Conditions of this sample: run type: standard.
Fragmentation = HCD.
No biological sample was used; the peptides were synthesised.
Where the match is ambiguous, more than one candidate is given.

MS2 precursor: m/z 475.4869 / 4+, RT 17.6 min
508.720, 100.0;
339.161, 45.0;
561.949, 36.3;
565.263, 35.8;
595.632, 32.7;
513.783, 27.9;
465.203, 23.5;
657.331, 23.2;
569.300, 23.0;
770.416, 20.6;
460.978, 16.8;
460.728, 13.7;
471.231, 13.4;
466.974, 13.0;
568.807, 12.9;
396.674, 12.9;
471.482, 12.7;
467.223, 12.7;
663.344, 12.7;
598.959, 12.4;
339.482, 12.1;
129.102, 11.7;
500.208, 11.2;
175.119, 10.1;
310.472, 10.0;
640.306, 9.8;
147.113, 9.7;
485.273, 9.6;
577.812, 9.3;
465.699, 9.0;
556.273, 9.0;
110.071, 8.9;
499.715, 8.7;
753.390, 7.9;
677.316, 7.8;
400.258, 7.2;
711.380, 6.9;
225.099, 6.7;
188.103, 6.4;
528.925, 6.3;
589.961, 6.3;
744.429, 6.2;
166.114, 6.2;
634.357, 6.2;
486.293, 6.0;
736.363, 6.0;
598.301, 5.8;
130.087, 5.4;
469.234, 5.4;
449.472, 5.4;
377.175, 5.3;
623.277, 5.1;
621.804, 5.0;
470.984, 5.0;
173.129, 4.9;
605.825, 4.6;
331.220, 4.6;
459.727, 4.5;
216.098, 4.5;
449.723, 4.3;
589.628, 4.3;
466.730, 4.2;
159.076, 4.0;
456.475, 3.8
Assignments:
- y1 +R, 175.119
- y2 +R, 331.220
- y2(2+), 166.114
- y5 +GC[Carbamidomethyl]E, 677.316
- y5(2+), 339.161
- y6(2+) +D, 396.674
- y7(2+) +H, 465.203
- y7(3+), 310.472
- y8(2+) +S, 508.720
- y8(3+), 339.482
- y9(2+) +I, 565.263
- y9(3+), 377.175
- y10(2+) +I, 621.804
- y13(3+) +RGE, 528.925
- y14(3+) +V, 561.949
- y15(3+) +T, 595.632
- b2 +NT, 216.098
- b6, 657.331
- b7 +I, 770.416
- y8-H2O(2+), 499.715
- y8-NH3(2+), 500.208
- b6-NH3, 640.306
- b7-NH3, 753.390
- a2, 188.103
- parent-H2O(4+), 470.984
- parent-NH3(4+), 471.231
- internal SH, 225.099
- Imm-H, 110.071
- parent-NH3(4+) M+1, 471.482
Putative IDs: {"NTVRGEIISHDGC[Carbamidomethyl]ERR": "secure, 99%"}
Modified residues: carbamidomethylation on C13 | Explained intensity: 61%